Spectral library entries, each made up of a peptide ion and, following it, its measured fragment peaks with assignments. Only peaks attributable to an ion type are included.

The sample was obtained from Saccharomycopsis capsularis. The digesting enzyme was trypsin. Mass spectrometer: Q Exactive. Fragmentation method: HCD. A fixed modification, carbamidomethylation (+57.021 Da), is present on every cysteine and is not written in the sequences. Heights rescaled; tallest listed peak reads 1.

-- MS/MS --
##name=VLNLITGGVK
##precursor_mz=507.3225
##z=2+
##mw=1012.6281
185.164   1.00 = a2,
801.483   0.54 = y8,
461.269   0.43 = y5,
129.102   0.43 = y1-H2O,
213.159   0.35 = b2,
574.357   0.34 = y6,
147.112   0.30 = y1,
228.134   0.26 = int. LN,
327.202   0.23 = b3,
200.138   0.22 = int. LN-CO,
360.223   0.21 = y4,
130.086   0.17 = y1-NH3,
914.558   0.11 = y9,
341.218   0.10 = int. LNL,
216.098   0.09 = int. TGG,
784.455   0.08 = y8-NH3,
315.166   0.07 = int. TGGV
Estimated probability: 99%

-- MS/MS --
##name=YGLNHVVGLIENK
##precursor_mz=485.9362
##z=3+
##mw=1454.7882
136.075   1.00 = immonium Y,
129.102   0.22 = y1-H2O,
261.155   0.19 = y2,
110.071   0.16 = immonium H,
147.113   0.12 = y1,
372.186   0.10 = y3-H2O,
673.387   0.09 = y6,
772.453   0.08 = y7,
130.086   0.07 = y1-NH3,
585.277   0.07 = b5,
422.214   0.06 = int. GLNH,
252.109   0.06 = int. NH,
390.197   0.06 = y3,
244.128   0.05 = y2-NH3,
646.871   0.05 = y12²⁺,
221.092   0.05 = b2,
503.278   0.05 = y4,
504.793   0.04 = y9²⁺,
237.134   0.04 = int. HV,
270.181   0.04 = int. VGL,
243.134   0.04 = int. IE,
293.142   0.04 = b5²⁺,
871.520   0.03 = y8
Estimated probability: 99%

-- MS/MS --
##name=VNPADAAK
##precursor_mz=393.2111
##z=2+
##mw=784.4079
572.300   1.00 = y6,
169.096   0.54 = int. PA,
286.654   0.47 = y6²⁺,
284.122   0.45 = int. PAD,
214.117   0.38 = b2,
197.091   0.33 = b2-NH3,
355.159   0.32 = int. PADA,
426.198   0.25 = int. PADAA,
129.102   0.24 = y1-H2O,
147.112   0.23 = y1,
289.185   0.20 = y3,
475.245   0.18 = y5,
130.086   0.18 = y1-NH3,
404.212   0.14 = y4,
141.102   0.13 = int. PA-CO,
218.149   0.13 = y2,
186.122   0.11 = a2,
686.338   0.07 = y7
Estimated probability: 99%